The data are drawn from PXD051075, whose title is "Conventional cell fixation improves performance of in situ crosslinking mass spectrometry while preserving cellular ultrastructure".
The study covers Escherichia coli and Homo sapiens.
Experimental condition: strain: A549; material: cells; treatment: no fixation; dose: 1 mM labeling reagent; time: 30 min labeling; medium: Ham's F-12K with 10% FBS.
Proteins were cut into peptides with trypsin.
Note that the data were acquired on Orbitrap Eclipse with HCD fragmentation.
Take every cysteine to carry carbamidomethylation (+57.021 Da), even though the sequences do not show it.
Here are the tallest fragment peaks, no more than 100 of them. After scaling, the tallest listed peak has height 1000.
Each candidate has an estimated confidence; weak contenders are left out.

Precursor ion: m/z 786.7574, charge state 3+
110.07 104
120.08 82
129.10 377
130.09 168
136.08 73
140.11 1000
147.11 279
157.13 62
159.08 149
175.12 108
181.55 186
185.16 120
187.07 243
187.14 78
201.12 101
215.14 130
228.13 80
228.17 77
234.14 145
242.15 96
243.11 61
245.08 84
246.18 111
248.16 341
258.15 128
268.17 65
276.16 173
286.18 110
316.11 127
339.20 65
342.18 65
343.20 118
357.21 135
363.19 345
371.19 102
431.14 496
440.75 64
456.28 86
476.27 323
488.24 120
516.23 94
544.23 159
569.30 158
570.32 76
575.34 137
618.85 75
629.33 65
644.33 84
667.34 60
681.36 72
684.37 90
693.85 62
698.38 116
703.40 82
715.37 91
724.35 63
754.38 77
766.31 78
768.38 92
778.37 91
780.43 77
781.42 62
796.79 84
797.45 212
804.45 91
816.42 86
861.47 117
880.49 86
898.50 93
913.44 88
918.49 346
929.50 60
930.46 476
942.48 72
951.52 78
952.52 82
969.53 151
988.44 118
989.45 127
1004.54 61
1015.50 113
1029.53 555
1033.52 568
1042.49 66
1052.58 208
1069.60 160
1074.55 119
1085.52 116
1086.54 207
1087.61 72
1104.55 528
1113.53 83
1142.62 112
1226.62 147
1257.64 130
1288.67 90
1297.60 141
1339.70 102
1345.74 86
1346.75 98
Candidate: ITGK(prop)NQVTATK(prop)ADGGTQVIDTK
Estimated confidence: probable
Runners-up: n/a
Modifications: propionylation on K4 and propionylation on K11
Chemical formula: C100H172N28O37
Precursor error: +2.8 ppm
From protein: Dihydrolipoyl dehydrogenase, mitochondrial (DLD, P09622)
Neutral mass: 2357.250 Da
What each peak is: [(129.10, "y1-H2O"), (130.09, "y1-NH3"), (147.11, "y1"), (187.14, "a2"), (215.14, "b2"), (248.16, "y2"), (339.20, "internal-ATK(prop)-H2O"), (342.18, "internal-NQV"), (343.20, "y6-H2O++"), (357.21, "internal-ATK(prop)"), (363.19, "y3"), (371.19, "internal-K(prop)AD"), (440.75, "b8-H2O++"), (456.28, "b4"), (476.27, "y4"), (570.32, "b5"), (575.34, "y5"), (618.85, "b11-H2O++"), (681.36, "b6-NH3"), (698.38, "b6"), (703.40, "y6"), (780.43, "b7-NH3"), (797.45, "b7"), (804.45, "y7"), (861.47, "y8"), (880.49, "b8-H2O"), (898.50, "b8"), (918.49, "y9"), (951.52, "b9-H2O"), (952.52, "b9-H2O isotope"), (969.53, "b9"), (1015.50, "y10-H2O"), (1033.52, "y10"), (1052.58, "b10-H2O"), (1086.54, "y11-H2O"), (1104.55, "y11"), (1288.67, "y12")]